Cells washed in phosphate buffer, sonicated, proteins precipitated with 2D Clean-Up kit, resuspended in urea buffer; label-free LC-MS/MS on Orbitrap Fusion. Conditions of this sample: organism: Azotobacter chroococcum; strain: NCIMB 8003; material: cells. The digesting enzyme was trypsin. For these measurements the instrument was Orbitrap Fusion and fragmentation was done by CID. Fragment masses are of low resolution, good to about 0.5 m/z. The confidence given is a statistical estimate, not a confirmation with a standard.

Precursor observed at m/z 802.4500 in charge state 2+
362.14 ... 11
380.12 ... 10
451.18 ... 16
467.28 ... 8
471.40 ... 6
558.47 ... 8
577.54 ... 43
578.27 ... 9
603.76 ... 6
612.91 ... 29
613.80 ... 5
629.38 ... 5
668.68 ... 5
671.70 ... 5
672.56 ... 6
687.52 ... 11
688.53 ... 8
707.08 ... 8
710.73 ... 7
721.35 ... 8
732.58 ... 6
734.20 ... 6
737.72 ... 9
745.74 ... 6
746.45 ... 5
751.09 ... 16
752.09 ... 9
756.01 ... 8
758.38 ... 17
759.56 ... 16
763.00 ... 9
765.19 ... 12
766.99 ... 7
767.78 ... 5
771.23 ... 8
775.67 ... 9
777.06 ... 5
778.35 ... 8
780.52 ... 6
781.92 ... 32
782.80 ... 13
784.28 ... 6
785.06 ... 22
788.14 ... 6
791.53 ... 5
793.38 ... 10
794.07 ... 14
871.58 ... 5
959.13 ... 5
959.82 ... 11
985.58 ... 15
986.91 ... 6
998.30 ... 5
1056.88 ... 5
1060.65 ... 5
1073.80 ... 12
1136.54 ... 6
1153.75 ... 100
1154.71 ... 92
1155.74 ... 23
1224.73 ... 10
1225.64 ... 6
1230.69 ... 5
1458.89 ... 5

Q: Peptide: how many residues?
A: 15 residues in total.

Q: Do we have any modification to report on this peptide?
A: No, there is none to report.

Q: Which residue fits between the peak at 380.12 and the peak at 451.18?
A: Measured gap 71.06 versus residue mass 71.04: a match to alanine (A).

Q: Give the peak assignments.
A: {"558.47": "y5", "687.52": "y6", "758.38": "y7", "871.58": "y8", "985.58": "y9", "1153.75": "y11", "577.54": "y11^2", "1224.73": "y12", "612.91": "y12^2", "380.12": "b3", "451.18": "b4", "1230.69": "b12", "362.14": "b3-H2O", "793.38": "prec-H2O^2", "1154.71": "y11+i", "1225.64": "y12+i"}

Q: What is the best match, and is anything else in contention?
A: {"YSEAPANIAEAIVKK": "99%"}

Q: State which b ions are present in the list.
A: b3, b4 and b12.

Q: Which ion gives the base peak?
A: Ion y11 is the peak at m/z 1153.75: the last 11 residues (PANIAEAIVKK), charge 1+.

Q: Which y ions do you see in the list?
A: y5, y6, y7, y8, y9, y11 and y12.